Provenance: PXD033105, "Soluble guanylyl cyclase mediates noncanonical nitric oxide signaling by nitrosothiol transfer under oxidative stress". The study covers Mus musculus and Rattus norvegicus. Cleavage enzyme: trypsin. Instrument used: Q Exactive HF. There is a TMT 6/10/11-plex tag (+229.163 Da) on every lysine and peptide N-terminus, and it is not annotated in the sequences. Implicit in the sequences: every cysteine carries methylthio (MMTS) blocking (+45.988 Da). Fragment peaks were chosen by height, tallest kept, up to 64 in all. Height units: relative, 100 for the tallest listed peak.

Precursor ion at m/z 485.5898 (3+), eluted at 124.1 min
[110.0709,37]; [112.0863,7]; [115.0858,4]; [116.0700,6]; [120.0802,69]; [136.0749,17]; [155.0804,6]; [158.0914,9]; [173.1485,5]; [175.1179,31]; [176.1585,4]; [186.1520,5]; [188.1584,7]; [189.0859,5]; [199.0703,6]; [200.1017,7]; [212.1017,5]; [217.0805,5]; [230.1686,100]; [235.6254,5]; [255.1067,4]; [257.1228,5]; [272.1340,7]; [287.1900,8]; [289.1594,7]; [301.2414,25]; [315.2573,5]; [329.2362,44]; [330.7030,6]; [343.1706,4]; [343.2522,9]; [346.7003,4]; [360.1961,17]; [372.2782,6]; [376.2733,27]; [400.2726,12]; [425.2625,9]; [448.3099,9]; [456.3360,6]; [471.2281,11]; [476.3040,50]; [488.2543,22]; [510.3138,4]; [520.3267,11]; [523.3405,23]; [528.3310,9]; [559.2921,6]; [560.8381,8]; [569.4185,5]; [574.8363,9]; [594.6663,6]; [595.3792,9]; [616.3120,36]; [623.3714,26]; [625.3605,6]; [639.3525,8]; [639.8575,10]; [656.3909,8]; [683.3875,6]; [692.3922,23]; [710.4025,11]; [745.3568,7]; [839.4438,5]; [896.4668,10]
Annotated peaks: 175.1179 [y1], 289.1594 [y2], 360.1961 [y3], 488.2543 [y4], 559.2921 [y5], 616.3120 [y6], 745.3568 [y7], 329.2362 [b1], 476.3040 [b2], 623.3714 [b3], 710.4025 [b4], 839.4438 [b5], 896.4668 [b6], 158.0914 [y1-NH3], 272.1340 [y2-NH3], 343.1706 [y3-NH3], 471.2281 [y4-NH3], 692.3922 [b4-H2O], 301.2414 [a1], 448.3099 [a2], 595.3792 [a3], 189.0859 [int. SE-CO], 199.0703 [int. SE-H2O], 200.1017 [int. AQ], 217.0805 [int. SE], 257.1228 [int. GAQ], 112.0863 [R-NH3 immonium], 120.0802 [F immonium], 230.1686 [cleaved tag]
Peptide: VFFSEGAQANR
Posterior probability: 99%
Formula: C62[13C]4H100N17[15N]O19
Calculated monoisotopic mass: 1453.7517 Da
Bonds covered: 10 of 10
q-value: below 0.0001
Precursor neutral mass: 1453.748 Da
Residues the ladder does not order: none